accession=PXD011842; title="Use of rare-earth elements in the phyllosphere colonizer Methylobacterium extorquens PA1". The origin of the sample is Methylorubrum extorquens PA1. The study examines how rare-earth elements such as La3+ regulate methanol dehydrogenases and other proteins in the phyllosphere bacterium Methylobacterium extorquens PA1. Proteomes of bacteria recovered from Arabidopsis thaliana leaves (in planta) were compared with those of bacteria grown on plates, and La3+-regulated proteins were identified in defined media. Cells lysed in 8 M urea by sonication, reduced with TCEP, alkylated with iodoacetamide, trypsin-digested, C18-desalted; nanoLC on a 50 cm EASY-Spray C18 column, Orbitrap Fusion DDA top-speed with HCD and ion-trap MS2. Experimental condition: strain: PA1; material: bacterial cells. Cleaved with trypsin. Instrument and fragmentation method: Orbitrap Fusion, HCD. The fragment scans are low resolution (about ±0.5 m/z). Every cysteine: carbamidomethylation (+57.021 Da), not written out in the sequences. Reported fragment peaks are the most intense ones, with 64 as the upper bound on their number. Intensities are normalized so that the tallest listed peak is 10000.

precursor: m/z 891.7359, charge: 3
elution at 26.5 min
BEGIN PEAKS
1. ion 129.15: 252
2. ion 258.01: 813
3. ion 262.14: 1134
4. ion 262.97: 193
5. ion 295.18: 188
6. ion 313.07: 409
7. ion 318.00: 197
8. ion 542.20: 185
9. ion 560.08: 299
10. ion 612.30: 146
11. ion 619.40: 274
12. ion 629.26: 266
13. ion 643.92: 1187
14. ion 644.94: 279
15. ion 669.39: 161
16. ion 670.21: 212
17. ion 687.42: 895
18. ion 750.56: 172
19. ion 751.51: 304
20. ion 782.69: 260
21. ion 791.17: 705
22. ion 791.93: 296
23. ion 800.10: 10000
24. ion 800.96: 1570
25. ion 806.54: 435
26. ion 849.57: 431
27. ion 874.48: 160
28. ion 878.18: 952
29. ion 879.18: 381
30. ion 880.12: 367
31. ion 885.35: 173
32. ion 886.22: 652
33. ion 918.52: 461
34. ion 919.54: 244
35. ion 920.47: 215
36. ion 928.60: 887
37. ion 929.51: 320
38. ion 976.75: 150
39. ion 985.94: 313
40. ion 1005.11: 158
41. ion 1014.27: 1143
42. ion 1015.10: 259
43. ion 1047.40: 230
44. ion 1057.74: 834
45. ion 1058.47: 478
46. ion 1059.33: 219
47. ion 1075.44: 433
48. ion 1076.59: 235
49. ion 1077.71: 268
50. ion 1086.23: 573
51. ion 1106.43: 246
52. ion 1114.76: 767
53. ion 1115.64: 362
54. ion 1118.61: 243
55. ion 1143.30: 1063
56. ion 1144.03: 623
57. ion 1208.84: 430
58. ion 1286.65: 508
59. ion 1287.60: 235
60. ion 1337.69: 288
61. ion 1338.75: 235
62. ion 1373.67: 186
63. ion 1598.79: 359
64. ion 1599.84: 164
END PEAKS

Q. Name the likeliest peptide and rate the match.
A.
1. AGEMGGGSGNTGVPGASPAAEGNKNQDSR | 0.99

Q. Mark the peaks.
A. 129.15 [b2] | 258.01 [b3] | 262.14 [y2] | 629.26 [b8-H2O] | 643.92 [y12^2] | 687.42 [y13^2] | 751.51 [y15^2] | 800.10 [y16^2] | 849.57 [y17^2] | 878.18 [y18^2] | 918.52 [y8] | 919.54 [y8 isotope] | 928.60 [y19^2] | 985.94 [y20^2] | 1014.27 [y21^2] | 1057.74 [y22^2] | 1058.47 [b13-NH3] | 1059.33 [b13-NH3 isotope] | 1075.44 [b13] | 1076.59 [b13 isotope] | 1086.23 [y23^2] | 1114.76 [y24^2] | 1118.61 [y10] | 1143.30 [y25^2] | 1208.84 [y26^2] | 1286.65 [y12] | 1287.60 [y12 isotope] | 1373.67 [y13] | 1598.79 [y16] | 1599.84 [y16 isotope]

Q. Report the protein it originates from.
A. Lipoprotein (KEC54_19145, A0AAX3WDE1), residues 57 to 85 (not unique: other genes encoding it, 2).